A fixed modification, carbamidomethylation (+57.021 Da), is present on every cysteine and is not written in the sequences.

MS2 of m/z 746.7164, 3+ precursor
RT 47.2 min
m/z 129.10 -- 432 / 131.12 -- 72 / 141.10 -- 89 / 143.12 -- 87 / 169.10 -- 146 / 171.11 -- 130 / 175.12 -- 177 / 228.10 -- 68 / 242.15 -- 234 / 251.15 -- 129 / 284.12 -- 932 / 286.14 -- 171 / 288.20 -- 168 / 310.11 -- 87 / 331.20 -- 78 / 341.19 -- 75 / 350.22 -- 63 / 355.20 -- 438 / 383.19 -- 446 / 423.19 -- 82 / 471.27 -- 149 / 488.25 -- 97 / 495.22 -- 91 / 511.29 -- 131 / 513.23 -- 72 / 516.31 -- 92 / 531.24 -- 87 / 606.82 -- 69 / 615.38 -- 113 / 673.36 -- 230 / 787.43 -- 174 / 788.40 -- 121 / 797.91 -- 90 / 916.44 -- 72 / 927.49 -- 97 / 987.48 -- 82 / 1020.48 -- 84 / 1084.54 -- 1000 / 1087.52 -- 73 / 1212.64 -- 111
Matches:
  LGDSTGIPADVKPAQDTTPAQR	firm, 99%
Modifications: none; Elemental formula: C94H156N28O35; Mass error: -0.6 ppm; Matched intensity: 57%; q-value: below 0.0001; Source protein: Dihydrolipoyllysine-residue succinyltransferase component of 2-oxoglutarate dehydrogenase complex (sucB, B4ESR0); Position in protein: 79-100; Precursor neutral mass: 2237.127 Da; Residues whose order the peaks leave open: L1-G2, S4-G6, P8-V11, Q15-D16, P19-Q21
Fragment ions:
143.12: a2
171.11: b2
175.12: y1
284.12: int PAD
286.14: b3
383.19: int PADV
471.27: y4
511.29: int PADVK
513.23: b6-H2O
531.24: b6
606.82: y11²⁺
673.36: y6
797.91: y15²⁺
916.44: y8
987.48: y9
1084.54: y10
1212.64: y11
Probably mixed in: LHVHDENNECGM[Oxidation]GDVVEIR, 3+, precursor 747.00. Ions: b2 251.15, y2 288.20, b3 350.22, y4 516.31, y5 615.38, y7 787.43

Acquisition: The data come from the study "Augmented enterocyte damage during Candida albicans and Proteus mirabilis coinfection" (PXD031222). Species listed for the study: Candida albicans and Proteus mirabilis HI4320. Proteolytic enzyme: trypsin. Data acquired on Q Exactive HF.